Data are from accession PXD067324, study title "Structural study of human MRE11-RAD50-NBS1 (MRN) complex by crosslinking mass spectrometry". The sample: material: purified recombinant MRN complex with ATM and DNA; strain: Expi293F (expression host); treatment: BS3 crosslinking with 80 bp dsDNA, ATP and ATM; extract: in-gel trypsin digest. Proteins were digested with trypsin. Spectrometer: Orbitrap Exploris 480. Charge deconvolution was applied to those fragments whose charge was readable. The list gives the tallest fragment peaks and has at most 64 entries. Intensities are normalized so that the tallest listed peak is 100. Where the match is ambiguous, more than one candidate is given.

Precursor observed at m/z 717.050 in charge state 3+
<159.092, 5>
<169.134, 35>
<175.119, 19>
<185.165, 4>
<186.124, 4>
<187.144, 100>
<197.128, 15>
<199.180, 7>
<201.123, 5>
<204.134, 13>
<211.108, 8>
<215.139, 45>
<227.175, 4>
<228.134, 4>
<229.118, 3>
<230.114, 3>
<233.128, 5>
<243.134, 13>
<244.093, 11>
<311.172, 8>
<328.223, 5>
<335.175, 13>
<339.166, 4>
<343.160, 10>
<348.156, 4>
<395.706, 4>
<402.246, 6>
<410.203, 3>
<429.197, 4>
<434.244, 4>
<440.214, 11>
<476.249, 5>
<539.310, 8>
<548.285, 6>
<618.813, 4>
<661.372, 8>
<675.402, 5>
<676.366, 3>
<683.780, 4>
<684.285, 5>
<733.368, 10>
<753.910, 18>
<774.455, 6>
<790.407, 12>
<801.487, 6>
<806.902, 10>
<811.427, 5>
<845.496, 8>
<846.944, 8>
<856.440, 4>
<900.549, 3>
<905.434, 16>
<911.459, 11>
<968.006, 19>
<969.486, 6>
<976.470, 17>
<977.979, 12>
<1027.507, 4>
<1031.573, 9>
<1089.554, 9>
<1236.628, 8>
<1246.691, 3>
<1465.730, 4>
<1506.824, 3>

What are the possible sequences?
TLLEADPYSKWAILNVMGK (confidence 0.99)

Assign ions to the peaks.
159.092  imm W
186.124  y2-H2O
187.144  a2
197.128  b2-H2O
199.180  internal LL-CO
204.134  y2
215.139  b2
227.175  internal LL
228.134  internal LN
243.134  internal LE
328.223  b3
335.175  y3
348.156  internal PYS
429.197  internal LEAD
434.244  y4
476.249  internal PYSK
548.285  y5
661.372  y6
733.368  internal PYSKWA
753.910  y13++
774.455  y7
811.427  y14++
845.496  y8
846.944  y15++
911.459  y16++
968.006  y17++
1031.573  y9
1246.691  y11
1506.824  y13

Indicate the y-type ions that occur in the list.
y2, y3, y4, y5, y6, y7, y8, y9, y11, y13, y14, y15, y16 and y17.

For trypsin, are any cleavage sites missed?
1, after K10.